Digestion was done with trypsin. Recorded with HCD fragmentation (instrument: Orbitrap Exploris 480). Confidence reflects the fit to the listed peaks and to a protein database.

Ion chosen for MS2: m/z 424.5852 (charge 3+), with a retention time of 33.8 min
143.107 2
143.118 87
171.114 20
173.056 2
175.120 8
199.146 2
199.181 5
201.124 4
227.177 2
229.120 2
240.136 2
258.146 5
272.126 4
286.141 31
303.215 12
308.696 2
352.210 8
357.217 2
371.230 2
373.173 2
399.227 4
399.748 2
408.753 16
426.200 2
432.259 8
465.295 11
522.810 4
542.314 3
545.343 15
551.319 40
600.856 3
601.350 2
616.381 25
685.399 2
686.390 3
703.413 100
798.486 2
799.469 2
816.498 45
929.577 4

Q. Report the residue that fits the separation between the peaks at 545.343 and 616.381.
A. Peak-to-peak difference 71.038; matches alanine (A), residue mass 71.037.

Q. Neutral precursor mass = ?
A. Computed: 1270.734 Da. Method: (m/z − 1.00728) × 3.

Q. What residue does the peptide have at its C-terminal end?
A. R, that is, arginine.

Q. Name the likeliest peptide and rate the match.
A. AVGDILSALEKR, 99%

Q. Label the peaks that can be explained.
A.
a2 143.118
b2 171.114
internal GD 173.056
y1 175.120
internal IL-28 199.181
internal LS 201.124
internal IL 227.177
internal DI 229.120
internal EK-18 240.136
internal EK 258.146
internal VGD 272.126
internal GDI 286.141
y2 303.215
y5(2+) 308.696
y6(2+) 352.210
internal LEK 371.230
internal GDIL 399.227
y7-18(2+) 399.748
y7(2+) 408.753
y3 432.259
y8(2+) 465.295
y9(2+) 522.810
y10-18(2+) 542.314
y4 545.343
y10(2+) 551.319
y11(2+) 600.856
y5 616.381
y6-18 685.399
y6-17 686.390
y6 703.413
y7-18 798.486
y7-17 799.469
y7 816.498
y8 929.577

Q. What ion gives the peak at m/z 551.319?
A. The identity of the m/z 551.319 peak is y10(2+): the last 10 residues (GDILSALEKR), charge 2+.

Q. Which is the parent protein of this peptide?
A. Polyribonucleotide nucleotidyltransferase (pnp, Q72ER6, Nitratidesulfovibrio vulgaris), residues 299 to 310.